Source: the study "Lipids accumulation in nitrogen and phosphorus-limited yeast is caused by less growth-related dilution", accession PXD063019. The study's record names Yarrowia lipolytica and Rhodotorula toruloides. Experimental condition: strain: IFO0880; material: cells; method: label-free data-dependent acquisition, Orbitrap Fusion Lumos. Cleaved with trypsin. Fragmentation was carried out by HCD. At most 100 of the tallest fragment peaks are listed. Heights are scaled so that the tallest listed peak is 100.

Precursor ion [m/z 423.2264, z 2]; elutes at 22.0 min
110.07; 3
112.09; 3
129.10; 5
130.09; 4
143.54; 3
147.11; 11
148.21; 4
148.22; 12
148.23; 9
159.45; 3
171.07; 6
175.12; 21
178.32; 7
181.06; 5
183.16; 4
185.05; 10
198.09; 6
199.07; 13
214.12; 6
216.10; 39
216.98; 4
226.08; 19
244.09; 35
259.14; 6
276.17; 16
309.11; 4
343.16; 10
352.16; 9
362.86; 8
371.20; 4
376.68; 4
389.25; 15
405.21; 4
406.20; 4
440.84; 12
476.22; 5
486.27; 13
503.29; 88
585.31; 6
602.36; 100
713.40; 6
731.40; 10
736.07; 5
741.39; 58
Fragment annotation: 175.12 is y1 +R; 276.17 is y2 +T; 389.25 is y3 +I; 503.29 is y4 +N; 602.36 is y5 +V; 731.40 is y6 +E; 244.09 is b2 +NE; 343.16 is b3 +V; 259.14 is y2-NH3; 486.27 is y4-NH3; 226.08 is b2-H2O; 216.10 is a2; 214.12 is int. VN; 112.09 is R-NH3 immonium
Top hit: NEVNITR
Confidence: very high
Other contenders: none found
Monoisotopic mass: 844.4403 Da
Cleavages seen: 6 of 6
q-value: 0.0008